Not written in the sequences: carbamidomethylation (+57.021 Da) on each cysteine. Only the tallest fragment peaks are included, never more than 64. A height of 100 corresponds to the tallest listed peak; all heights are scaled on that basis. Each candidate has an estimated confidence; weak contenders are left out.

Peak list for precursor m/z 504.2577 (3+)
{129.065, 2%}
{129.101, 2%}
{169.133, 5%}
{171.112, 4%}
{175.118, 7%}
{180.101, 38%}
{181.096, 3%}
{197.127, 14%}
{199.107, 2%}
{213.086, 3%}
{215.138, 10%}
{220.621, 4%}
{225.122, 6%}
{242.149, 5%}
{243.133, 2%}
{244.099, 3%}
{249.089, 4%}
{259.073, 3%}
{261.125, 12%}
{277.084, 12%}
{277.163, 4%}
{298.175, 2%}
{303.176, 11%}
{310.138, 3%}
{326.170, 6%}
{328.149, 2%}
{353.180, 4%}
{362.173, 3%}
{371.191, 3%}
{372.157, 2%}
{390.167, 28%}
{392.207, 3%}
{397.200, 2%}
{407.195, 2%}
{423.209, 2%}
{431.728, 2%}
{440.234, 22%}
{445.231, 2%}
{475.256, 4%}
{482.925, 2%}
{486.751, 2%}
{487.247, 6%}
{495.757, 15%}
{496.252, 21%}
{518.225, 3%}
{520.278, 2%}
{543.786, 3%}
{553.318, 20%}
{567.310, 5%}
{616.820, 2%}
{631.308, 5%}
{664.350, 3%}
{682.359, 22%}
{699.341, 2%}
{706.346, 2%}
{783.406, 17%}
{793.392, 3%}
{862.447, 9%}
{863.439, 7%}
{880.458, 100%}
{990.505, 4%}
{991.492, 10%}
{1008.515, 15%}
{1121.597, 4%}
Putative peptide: IM(+15.99)EIQPTELHQR
Probability: 0.99
Modified residues: oxidation on M2
Molecular formula: C64H107N19O21S
Calculated mass: 1509.7610 Da
Explained intensity: 85%
Cleavages seen: 11 of 11
Source protein: Fructose-1,6-bisphosphatase class 1 (fbp, A5FMJ5)
What each peak is: 171.112 -> internal-PT-CO, 175.118 -> y1, 181.096 -> internal-PT-H2O, 197.127 -> b2-CH4SO, 199.107 -> internal-PT, 215.138 -> internal-EI-CO, 220.621 -> y3^2, 225.122 -> internal-EI-H2O, 242.149 -> internal-IQ, 243.133 -> internal-EI, 249.089 -> internal-M(+15.99)E-CO, 259.073 -> internal-M(+15.99)E-H2O, 261.125 -> b2, 277.084 -> internal-M(+15.99)E, 277.163 -> y4^2, 303.176 -> y2, 310.138 -> internal-PTE-H2O, 326.170 -> b3-CH4SO, 328.149 -> internal-PTE, 353.180 -> internal-EIQ-H2O, 362.173 -> a3, 371.191 -> internal-EIQ, 372.157 -> b3-H2O, 390.167 -> b3, 392.207 -> y6^2, 423.209 -> y3-NH3, 431.728 -> y7-H2O^2, 440.234 -> y3, 482.925 -> precursor-CH4SO^3, 495.757 -> y8-H2O^2, 496.252 -> y8-NH3^2, 518.225 -> internal-M(+15.99)EIQ, 553.318 -> y4, 567.310 -> b5-CH4SO, 616.820 -> y10-H2O^2, 631.308 -> b5, 664.350 -> y5-H2O, 682.359 -> y5, 699.341 -> y11^2, 706.346 -> internal-PTELHQ, 783.406 -> y6, 862.447 -> y7-H2O, 863.439 -> y7-NH3, 880.458 -> y7, 990.505 -> y8-H2O, 991.492 -> y8-NH3, 1008.515 -> y8, 1121.597 -> y9

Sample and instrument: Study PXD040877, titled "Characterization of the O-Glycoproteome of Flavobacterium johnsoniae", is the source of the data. Sample origin: Flavobacterium johnsoniae UW101. Proteins were digested with trypsin. Instrument used: Orbitrap Fusion Lumos.